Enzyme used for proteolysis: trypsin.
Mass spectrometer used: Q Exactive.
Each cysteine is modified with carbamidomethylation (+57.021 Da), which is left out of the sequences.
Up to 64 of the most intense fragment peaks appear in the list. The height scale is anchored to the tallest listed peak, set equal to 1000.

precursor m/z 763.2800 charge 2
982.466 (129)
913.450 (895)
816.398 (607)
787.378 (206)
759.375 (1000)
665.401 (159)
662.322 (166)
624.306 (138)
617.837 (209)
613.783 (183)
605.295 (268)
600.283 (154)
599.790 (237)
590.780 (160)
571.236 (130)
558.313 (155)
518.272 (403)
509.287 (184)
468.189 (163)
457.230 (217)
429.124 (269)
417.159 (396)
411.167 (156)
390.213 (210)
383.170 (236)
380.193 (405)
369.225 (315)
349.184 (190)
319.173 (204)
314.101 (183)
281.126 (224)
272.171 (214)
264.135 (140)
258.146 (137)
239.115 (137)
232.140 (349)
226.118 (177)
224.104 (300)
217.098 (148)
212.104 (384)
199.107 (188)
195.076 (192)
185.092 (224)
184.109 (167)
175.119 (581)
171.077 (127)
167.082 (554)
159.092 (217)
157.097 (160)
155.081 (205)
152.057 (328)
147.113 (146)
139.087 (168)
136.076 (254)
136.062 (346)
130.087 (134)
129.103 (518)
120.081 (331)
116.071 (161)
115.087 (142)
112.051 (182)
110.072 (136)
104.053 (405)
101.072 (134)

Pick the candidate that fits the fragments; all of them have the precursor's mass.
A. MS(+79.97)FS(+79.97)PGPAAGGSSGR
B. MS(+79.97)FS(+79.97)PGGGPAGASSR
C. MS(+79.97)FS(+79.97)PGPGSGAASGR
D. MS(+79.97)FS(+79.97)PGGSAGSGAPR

Choose C, MS(+79.97)FS(+79.97)PGPGSGAASGR. The matched b and y ions number 9 for A, 7 for B, 12 for C and 7 for D.

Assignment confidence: 99%
Labelled peaks: y9 at 759.375; y11 at 913.450; y10 at 816.398; y1 at 175.119; imm(M) at 104.053; y9^2 at 380.193; y6 at 518.272; internal-GPG at 212.104; y2 at 232.140; imm(F) at 120.081; y7 at 605.295; y11^2 at 457.230; y4 at 390.213; y3 at 319.173; y8 at 662.322; y12-H3PO4 at 982.466